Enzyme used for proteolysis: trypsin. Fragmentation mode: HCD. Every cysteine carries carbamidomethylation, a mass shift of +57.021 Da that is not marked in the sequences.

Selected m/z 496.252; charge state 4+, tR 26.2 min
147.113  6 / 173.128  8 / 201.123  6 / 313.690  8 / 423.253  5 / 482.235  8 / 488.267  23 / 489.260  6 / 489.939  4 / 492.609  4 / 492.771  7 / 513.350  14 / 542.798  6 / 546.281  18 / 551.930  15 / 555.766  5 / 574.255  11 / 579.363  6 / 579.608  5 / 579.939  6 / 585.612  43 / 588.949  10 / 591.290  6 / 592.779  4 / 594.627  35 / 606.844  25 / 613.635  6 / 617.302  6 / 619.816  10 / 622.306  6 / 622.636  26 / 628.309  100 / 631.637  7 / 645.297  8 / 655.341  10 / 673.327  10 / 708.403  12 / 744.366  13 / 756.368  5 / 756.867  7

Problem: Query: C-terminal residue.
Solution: That is lysine (K).

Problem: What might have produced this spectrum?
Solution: VTNRSDAFNMQMRQRK, probability 0.99

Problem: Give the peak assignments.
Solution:
y1	147.113
y7++	489.260
y8++	546.281
y9++	619.816
y10++	655.341
y12++	756.368
y14+++	594.627
y15+++	628.309
b2	201.123
b6	673.327
b7	744.366
a2	173.128
y12++ 13C	756.867

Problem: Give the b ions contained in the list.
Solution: b2, b6 and b7.

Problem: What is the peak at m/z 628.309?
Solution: The peak at m/z 628.309 belongs to y15+++, i.e. the last 15 residues (TNRSDAFNMQMRQRK), charge 3+.